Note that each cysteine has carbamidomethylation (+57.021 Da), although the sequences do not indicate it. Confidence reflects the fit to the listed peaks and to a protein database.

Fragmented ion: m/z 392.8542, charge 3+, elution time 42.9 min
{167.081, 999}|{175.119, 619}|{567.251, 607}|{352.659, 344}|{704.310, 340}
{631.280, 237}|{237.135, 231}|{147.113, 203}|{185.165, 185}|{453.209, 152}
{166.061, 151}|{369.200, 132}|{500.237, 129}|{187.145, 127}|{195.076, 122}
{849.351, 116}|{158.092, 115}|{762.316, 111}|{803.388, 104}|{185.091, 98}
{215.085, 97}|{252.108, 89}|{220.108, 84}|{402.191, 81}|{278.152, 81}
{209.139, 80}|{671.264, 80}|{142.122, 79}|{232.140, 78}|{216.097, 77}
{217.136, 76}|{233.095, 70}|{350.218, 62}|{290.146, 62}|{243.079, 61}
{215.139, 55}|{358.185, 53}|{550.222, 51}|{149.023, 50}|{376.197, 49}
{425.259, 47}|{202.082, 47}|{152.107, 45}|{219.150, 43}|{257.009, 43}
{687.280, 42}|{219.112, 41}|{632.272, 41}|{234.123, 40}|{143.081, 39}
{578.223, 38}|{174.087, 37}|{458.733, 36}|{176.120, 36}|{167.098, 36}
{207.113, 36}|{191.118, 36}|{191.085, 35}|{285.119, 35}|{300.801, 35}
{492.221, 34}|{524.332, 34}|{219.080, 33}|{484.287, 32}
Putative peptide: EMIVHNYDR
Estimated confidence: 0.99
Modifications: none; Chemical formula: C50H77N15O16S; Precursor error: +1.2 ppm; Bonds covered: 7 of 8; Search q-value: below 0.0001; From protein: Microsomal triglyceride transfer protein large subunit (Mttp, D4A1W8); Position in protein: 599-607; Organism: Rattus norvegicus; Measured neutral mass: 1175.541 Da; Order not shown by the fragments: E1-M2
Labelled peaks: 158.092 [y1-NH3]; 175.119 [y1]; 176.120 [y1 isotope]; 233.095 [a2]; 243.079 [b2-H2O]; 290.146 [y2]; 350.218 [internal IVH]; 352.659 [y5 2+]; 402.191 [y6 2+]; 453.209 [y3]; 458.733 [y7 2+]; 550.222 [y4-NH3]; 567.251 [y4]; 687.280 [y5-NH3]; 704.310 [y5]

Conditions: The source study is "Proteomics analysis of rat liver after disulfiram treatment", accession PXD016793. The sample analysed here came from Rattus norvegicus. Recorded for this sample: strain: Sprague-Dawley; material: liver; treatment: none (standard diet alone); dose: 0 mg/kg body weight; medium: standard diet; time: 12 weeks. enzyme=trypsin. Acquired on Q Exactive with HCD.